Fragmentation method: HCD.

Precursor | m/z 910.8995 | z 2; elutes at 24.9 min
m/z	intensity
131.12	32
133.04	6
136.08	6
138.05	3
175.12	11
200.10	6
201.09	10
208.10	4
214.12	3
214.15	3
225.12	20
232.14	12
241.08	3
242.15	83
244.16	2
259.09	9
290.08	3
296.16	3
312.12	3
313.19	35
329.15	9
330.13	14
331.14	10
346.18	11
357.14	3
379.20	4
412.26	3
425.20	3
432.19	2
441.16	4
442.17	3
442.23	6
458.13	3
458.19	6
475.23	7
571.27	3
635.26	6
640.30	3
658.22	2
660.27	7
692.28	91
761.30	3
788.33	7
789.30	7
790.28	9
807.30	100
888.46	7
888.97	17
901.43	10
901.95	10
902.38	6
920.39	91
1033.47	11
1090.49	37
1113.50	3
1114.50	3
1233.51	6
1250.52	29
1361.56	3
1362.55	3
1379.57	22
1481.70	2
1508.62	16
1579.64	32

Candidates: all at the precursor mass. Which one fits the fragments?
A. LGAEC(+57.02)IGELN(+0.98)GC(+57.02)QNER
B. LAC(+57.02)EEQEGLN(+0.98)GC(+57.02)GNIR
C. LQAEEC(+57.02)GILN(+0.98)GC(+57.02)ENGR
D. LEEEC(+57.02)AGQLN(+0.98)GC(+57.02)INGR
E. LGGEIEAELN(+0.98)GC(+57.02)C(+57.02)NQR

Chosen: C (LQAEEC(+57.02)GILN(+0.98)GC(+57.02)ENGR).

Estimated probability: 99%
Peaks accounted for:
m/z 133.04: C(cam) immonium
m/z 175.12: y1
m/z 200.10: QA internal
m/z 201.09: AE internal
m/z 214.15: a2
m/z 225.12: b2-NH3
m/z 232.14: y2
m/z 241.08: EE-H2O internal
m/z 242.15: b2
m/z 259.09: EE internal
m/z 290.08: EC(+57.02) internal
m/z 296.16: b3-NH3
m/z 312.12: AEE-H2O internal
m/z 313.19: b3
m/z 329.15: QAE internal
m/z 330.13: AEE internal
m/z 331.14: C(+57.02)GI internal
m/z 346.18: y3
m/z 425.20: b4-NH3
m/z 442.23: b4
m/z 458.19: QAEE internal
m/z 475.23: y4
m/z 571.27: b5
m/z 635.26: y5
m/z 692.28: y6
m/z 788.33: b7
m/z 789.30: y7-H2O
m/z 790.28: y7-NH3
m/z 807.30: y7
m/z 902.38: prec-NH3++
m/z 920.39: y8
m/z 1033.47: y9
m/z 1090.49: y10
m/z 1250.52: y11
m/z 1361.56: y12-H2O
m/z 1362.55: y12-NH3
m/z 1379.57: y12
m/z 1508.62: y13
m/z 1579.64: y14